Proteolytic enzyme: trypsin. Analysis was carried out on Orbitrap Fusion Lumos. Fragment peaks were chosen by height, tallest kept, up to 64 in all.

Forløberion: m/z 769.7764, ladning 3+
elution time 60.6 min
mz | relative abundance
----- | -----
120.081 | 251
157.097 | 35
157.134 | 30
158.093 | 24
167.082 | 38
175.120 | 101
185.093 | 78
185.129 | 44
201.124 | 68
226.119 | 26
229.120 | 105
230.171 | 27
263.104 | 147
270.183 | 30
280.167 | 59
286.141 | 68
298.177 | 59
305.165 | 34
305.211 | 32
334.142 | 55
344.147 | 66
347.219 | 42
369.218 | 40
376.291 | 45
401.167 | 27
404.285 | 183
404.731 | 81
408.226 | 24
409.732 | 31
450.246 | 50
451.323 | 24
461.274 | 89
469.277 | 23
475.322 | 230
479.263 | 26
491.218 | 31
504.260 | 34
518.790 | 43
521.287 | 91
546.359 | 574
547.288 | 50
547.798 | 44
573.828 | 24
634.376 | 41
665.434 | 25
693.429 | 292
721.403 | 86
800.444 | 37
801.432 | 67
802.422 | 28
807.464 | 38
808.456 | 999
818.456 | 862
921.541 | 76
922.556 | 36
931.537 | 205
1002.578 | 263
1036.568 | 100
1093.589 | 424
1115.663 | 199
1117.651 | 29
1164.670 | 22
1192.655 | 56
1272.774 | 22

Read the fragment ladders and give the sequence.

With m/z 769.7764 and charge 3+, the precursor has a neutral mass of 2306.307 Da.

Start at 19.018 (water plus a proton) and follow the y series from the C-terminus:
y1 175.120: +156.102 = R
y? 450.246: +275.126 = possibly F + Q (order not shown)
y? 521.287: +71.041 = A
y? 634.376: +113.089 = L/I
y? 721.403: +87.027 = S
y? 818.456: +97.053 = P
y? 931.537: +113.081 = L/I
y? 1002.578: +71.041 = A
y? 1115.663: +113.085 = L/I
Delta (MH+ - last y): 1191.65 = a gap of unknown composition

b-ion series, N-terminus onward, starting at 1.007 (a proton):
b1 404.285: +403.278 = V with the terminal +304.21
b2 475.322: +71.037 = A
b3 546.359: +71.037 = A
b4 693.429: +147.070 = F
b5 808.456: +115.027 = D
b6 921.541: +113.085 = L/I
b7 1036.568: +115.027 = D
b8 1093.589: +57.021 = G
b9 1192.655: +99.066 = V

Together the steps give [+304.2071]-VAAFDLDGVLALPSLA(275.126 Da)R, with each open stretch written as its mass. Each L may be isoleucine.

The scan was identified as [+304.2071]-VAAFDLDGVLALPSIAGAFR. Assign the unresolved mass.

275.126: GAF, 275.127 by calculation
Total: 2306.296 Da calculated, 2306.307 Da from the precursor.

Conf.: 99%
Fragment assignments: b_5 at 808.456, y_8 at 818.456, b_3 at 546.359, b_8 at 1093.589, b_4 at 693.429, y_10 at 1002.578, immonium F at 120.081, b_2 at 475.322, y_9 at 931.537, y_11 at 1115.663, b_1 at 404.285, int. FD at 263.104, int. DL at 229.120, y_1 at 175.120, b_7 at 1036.568, y_5 at 521.287, y_7 at 721.403, int. PS at 185.093, b_6 at 921.541, int. SI at 201.124, int. LDG at 286.141, y_8-NH3 at 801.432, int. DLD at 344.147, int. LPS-H2O at 280.167, int. LPS at 298.177, b_9 at 1192.655, int. AFD at 334.142, y_4 at 450.246, a_1 at 376.291, int. LA at 185.129, y_6 at 634.376, int. ALPS at 369.218, int. PS-H2O at 167.082, y_8-H2O at 800.444, int. GV at 157.097, y_5-NH3 at 504.260, y_2-NH3 at 305.165, y_8++ at 409.732, int. FDLD at 491.218, int. GVL at 270.183, int. LA-CO at 157.134, int. DLDG at 401.167, a_4 at 665.434, y_1-NH3 at 158.093, a_9 at 1164.670